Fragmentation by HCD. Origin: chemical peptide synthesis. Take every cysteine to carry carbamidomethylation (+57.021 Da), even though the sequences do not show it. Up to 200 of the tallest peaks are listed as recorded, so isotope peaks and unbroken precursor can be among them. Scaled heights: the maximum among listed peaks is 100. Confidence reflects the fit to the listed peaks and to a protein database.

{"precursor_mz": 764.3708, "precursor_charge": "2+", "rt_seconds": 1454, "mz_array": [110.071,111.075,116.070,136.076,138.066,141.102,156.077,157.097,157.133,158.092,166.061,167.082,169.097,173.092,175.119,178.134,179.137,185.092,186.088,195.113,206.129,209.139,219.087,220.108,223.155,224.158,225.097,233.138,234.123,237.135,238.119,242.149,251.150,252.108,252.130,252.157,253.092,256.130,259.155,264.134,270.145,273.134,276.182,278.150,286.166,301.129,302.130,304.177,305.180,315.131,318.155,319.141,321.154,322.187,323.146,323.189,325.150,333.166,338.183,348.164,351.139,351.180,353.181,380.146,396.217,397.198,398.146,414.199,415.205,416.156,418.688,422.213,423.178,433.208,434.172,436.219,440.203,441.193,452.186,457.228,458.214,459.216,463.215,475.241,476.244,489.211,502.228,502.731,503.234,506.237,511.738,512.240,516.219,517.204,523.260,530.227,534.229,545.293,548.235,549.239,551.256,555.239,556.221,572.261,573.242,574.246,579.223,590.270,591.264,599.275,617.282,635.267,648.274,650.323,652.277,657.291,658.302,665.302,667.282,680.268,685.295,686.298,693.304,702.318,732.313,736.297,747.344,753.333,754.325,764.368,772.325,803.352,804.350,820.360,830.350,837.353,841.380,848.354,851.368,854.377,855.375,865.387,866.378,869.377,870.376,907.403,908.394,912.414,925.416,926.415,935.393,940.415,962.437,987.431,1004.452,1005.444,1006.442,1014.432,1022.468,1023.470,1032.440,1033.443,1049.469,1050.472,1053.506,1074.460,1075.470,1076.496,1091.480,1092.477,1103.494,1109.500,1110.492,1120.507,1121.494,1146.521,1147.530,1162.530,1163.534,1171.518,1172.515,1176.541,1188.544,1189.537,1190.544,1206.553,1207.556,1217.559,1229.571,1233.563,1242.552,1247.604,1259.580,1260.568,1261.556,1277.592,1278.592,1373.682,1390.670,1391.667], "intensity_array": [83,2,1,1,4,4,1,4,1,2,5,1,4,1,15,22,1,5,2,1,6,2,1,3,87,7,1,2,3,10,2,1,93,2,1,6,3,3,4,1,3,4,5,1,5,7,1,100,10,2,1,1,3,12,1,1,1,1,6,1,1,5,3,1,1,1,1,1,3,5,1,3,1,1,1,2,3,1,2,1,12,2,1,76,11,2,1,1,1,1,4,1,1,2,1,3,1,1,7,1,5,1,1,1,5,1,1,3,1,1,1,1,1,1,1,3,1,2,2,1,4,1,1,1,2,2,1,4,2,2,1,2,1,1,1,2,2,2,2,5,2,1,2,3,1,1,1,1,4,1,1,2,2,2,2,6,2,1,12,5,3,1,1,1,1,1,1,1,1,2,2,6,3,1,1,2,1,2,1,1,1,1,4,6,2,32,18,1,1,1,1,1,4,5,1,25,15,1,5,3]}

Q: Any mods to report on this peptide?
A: Modifications to report: none.

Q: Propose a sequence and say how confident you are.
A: HLAPSPATYDHYR
Chance of being right: 99%

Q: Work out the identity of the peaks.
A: b3-H2O+ at 304.18, b2+ at 251.15, a2+ at 223.16, immonium H at 110.07, y3+ at 475.24, y10+ at 1206.55, y11+ at 1277.59, y10+ M+1 at 1207.56, y11+ M+1 at 1278.59, y1+ at 175.12, y8+ at 1022.47, y3-NH3+ at 458.21, b3+ at 322.19, y3+ M+1 at 476.24, b3-H2O+ M+1 at 305.18, internal PATYD at 548.24, internal HY at 301.13, a2+ M+1 at 224.16, y10-NH3+ at 1189.54, y2+ at 338.18, y9+ at 1109.50, y8-NH3+ at 1005.44, y6+ at 854.38, internal PS at 185.09, y11-NH3+ at 1260.57, y4-NH3+ at 573.24, internal YDH at 416.16, y8+ M+1 at 1023.47, y12+ at 1390.67, internal AP at 169.10, internal PATYDH at 685.30, y10-H2O+ at 1188.54, y8++ at 511.74, internal AP-CO at 141.10, internal HY-CO at 273.13, y7+ at 925.42, y11-H2O+ at 1259.58, internal PS-CO at 157.10, y5+ at 753.33, y4+ at 590.27, internal DH at 253.09, y2-NH3+ at 321.15, y12+ M+1 at 1391.67, internal PAT at 270.15, internal APS at 256.13, internal APSP at 353.18, y8-H2O+ at 1004.45, y10-NH3+ M+1 at 1190.54, internal APS-H2O at 238.12, y6-NH3+ at 837.35, y3-NH3+ M+1 at 459.22, y5-NH3+ at 736.30, immonium H M+1 at 111.08, y8-NH3+ M+1 at 1006.44, y6+ M+1 at 855.38, internal TYDH at 517.20, b2-H2O+ at 233.14, parent++ at 764.37, y1-NH3+ at 158.09, y9-NH3+ at 1092.48, internal TYD at 380.15, y8++ M+1 at 512.24, b3+ M+1 at 323.19, y7+ M+1 at 926.42, internal PATYD M+1 at 549.24, y8-H2O++ at 502.73, internal PS-H2O at 167.08, internal PATYDH M+1 at 686.30, internal YDHY at 579.22, y6-H2O++ at 418.69, y4-NH3+ M+1 at 574.25, internal PATY at 433.21, y4-H2O+ at 572.26, internal DH-CO at 225.10, immonium Y at 136.08, y7-H2O+ at 907.40, y7++ at 463.22, y8-H2O++ M+1 at 503.23, b10+ at 1053.51, y9-H2O+ at 1091.48, internal HY M+1 at 302.13, y3-H2O+ at 457.23, y7-NH3+ at 908.39, internal AT at 173.09

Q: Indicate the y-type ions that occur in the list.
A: y1, y2, y3, y4, y5, y6, y7, y8, y9, y10, y11 and y12.

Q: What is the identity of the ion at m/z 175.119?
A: The ion y1+ gives the peak at m/z 175.119; it corresponds to the last residue (R), charge 1+.

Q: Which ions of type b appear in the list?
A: b2, b3 and b10.

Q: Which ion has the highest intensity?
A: What appears at m/z 304.177 is b3-H2O+, namely the first 3 residues (HLA), charge 1+ after loss of water.